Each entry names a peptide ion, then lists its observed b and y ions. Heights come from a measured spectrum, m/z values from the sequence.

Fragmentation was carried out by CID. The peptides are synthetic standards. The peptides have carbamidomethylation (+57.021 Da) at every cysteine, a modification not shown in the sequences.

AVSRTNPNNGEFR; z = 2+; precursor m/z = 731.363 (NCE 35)
258.1448=3% b3
322.1874=73% y2
368.6723=1% y6^2+
414.2459=8% b4
477.7412=3% b9^2+
506.2520=3% b10^2+
508.2514=6% y4
515.2936=5% b5
570.7733=3% b11^2+
602.7945=5% y10^2+
622.2944=8% y5
629.3365=31% b6
644.3074=3% b12^2+
646.3105=5% y11^2+
833.3900=45% y7
840.4323=8% b8
947.4330=18% y8
954.4752=13% b9
1011.4966=5% b10
1048.4806=26% y9
1140.5392=100% b11
1287.6077=10% b12

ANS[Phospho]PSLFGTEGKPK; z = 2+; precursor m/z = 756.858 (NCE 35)
244.1656=17% y2
353.0857=10% b3
372.2605=2% y3
429.2820=13% y4
488.7767=4% y9^2+
532.2928=5% y10^2+
537.1705=3% b5
558.3246=8% y5
580.8192=100% y11^2+
635.2792=1% b12^2+
650.2545=3% b6
659.3723=7% y6
664.3183=14% y12^2+
683.8056=4% b13^2+
716.3937=44% y7
721.3398=7% y13^2+
797.3229=3% b7
854.3444=1% b8
863.4622=36% y8
976.5462=11% y9
1063.5782=2% y10
1084.4347=5% b10
1141.4562=1% b11
1160.6310=50% y11
1269.5511=20% b12

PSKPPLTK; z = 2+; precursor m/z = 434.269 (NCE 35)
147.1128=6% y1
185.0921=13% b2
248.1605=5% y2
278.1787=1% y5^2+
310.6920=9% b6^2+
313.1870=17% b3
342.2262=10% y6^2+
361.2445=2% y3
385.7422=9% y7^2+
410.2398=4% b4
458.2973=5% y4
507.2926=1% b5
555.3501=100% y5
620.3766=7% b6
683.4450=25% y6
721.4243=11% b7
770.4771=23% y7

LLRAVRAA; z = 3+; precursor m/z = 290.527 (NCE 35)
227.1754=3% b2
317.1932=3% y3
322.2036=44% y6^2+
378.7456=100% y7^2+
390.7638=1% b7^2+

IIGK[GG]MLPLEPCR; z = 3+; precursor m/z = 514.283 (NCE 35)
175.1190=2% y1
216.6048=4% y3^2+
227.1754=16% b2
329.1913=1% b5^2+
335.1496=1% y2
386.1945=66% y6^2+
432.2024=26% y3
434.2597=10% b7^2+
442.7366=6% y7^2+
490.8017=9% b8^2+
508.2568=3% y8^2+
526.3348=3% b4
555.3230=16% b9^2+
561.2449=11% y4
629.3257=2% y9^2+
657.3752=100% b5
674.3290=6% y5
683.8647=2% b11^2+
714.3785=10% y11^2+
770.4593=20% b6
771.3818=26% y6
884.4658=2% y7

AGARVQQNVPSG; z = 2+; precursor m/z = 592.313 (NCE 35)
260.1241=43% y3
359.1925=2% y4
413.2199=2% b8^2+
462.7541=14% b9^2+
511.2805=6% b10^2+
554.7965=5% b11^2+
583.3311=7% b6
711.3896=3% b7
825.4326=3% b8
924.5010=100% b9

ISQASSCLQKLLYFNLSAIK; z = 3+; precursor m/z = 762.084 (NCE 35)
260.1969=2% y2
329.1819=1% b3
331.2340=8% y3
396.7343=1% y7^2+
400.2191=4% b4
418.2660=14% y4
478.2660=6% y8^2+
487.2511=3% b5
531.3501=6% y5
534.8080=3% y9^2+
552.2793=22% b10^2+
574.2831=2% b6
591.3501=4% y10^2+
608.8214=38% b11^2+
645.3930=19% y6
655.3976=7% y11^2+
665.3634=60% b12^2+
719.4268=4% y12^2+
734.3138=13% b7
746.8951=36% b13^2+
775.9689=5% y13^2+
792.4614=54% y7
820.4293=14% b14^2+
847.3978=3% b8
855.9842=6% y14^2+
877.4507=11% b15^2+
899.5002=14% y15^2+
933.9927=37% b16^2+
943.0162=33% y16^2+
955.5247=100% y8
975.4564=11% b9
977.5088=30% b17^2+
978.5348=40% y17^2+
1013.0273=7% b18^2+
1042.5641=23% y18^2+
1068.6088=28% y9
1069.5693=74% b19^2+
1086.0801=17% y19^2+
1103.5514=4% b10
1181.6929=2% y10
1216.6354=6% b11
1329.7195=4% b12